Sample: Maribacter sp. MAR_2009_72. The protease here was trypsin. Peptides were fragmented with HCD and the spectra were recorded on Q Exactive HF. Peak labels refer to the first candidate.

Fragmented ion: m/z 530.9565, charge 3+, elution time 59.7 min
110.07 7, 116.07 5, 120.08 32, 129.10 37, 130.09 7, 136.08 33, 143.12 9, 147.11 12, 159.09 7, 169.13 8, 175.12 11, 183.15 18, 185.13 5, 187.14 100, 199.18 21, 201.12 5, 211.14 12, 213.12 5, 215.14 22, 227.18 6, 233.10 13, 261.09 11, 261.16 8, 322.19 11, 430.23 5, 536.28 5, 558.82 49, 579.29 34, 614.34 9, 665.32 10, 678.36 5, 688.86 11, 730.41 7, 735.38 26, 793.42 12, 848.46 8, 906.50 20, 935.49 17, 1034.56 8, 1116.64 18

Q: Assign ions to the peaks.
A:
y1 147.11
y2 261.16
y4 536.28
y5 665.32
y6 793.42
y7 906.50
y9 1116.64
y9++ 558.82
y11++ 688.86
b2 215.14
y1-H2O 129.10
y1-NH3 130.09
y10-H2O++ 614.34
a2 187.14
internal PI-CO 183.15
internal PI 211.14
internal ME-CO 233.10
internal ME 261.09
immonium F 120.08

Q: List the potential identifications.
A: TLMEPILKEFQNK - 99%
Likely interfering peptide: LLSDKVSIGVGAEFR, charge 3, m/z 530.97; its peaks: y1 175.12, b2 227.18, y2 322.19, y5 579.29, y6 678.36, y7 735.38, y8 848.46, y9 935.49, y10 1034.56